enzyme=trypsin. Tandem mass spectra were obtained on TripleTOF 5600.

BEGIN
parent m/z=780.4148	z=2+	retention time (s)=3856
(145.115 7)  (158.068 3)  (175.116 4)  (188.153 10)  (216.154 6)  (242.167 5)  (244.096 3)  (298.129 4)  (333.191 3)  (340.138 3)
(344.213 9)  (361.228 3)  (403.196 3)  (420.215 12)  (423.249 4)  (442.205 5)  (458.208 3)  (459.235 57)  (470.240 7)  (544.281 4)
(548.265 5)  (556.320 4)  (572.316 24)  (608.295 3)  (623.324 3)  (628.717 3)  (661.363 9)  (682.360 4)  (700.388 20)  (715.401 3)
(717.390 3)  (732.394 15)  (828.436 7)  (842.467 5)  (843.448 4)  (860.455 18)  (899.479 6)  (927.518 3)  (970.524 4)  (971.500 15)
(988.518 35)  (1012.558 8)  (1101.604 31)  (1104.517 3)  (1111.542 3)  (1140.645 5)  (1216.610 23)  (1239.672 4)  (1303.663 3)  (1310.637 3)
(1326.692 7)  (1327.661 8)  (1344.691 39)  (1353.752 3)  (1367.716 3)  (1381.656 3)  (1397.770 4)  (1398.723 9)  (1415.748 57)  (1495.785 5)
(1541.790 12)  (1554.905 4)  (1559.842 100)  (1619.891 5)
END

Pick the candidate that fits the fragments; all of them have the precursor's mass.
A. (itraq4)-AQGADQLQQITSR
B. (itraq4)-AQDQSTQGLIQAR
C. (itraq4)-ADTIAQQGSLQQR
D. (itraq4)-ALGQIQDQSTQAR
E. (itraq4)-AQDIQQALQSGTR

E
Matched fragment ions of the b and y series: 6 for A, 5 for B, 2 for C, 3 for D and 16 for E.

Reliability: very strong
Marked peaks: 175.116 y_1, 188.153 a_1, 333.191 y_3, 403.196 y_4-NH3, 420.215 y_4, 442.205 b_3-NH3, 459.235 b_3, 572.316 b_4, 661.363 y_6, 682.360 b_5-H2O, 700.388 b_5, 732.394 y_7, 828.436 b_6, 843.448 y_8-NH3, 860.455 y_8, 899.479 b_7, 970.524 y_9-H2O, 971.500 y_9-NH3, 988.518 y_9, 1012.558 b_8, 1101.604 y_10, 1216.610 y_11, 1326.692 y_12-H2O, 1327.661 y_12-NH3, 1344.691 y_12, 1367.716 b_12-H2O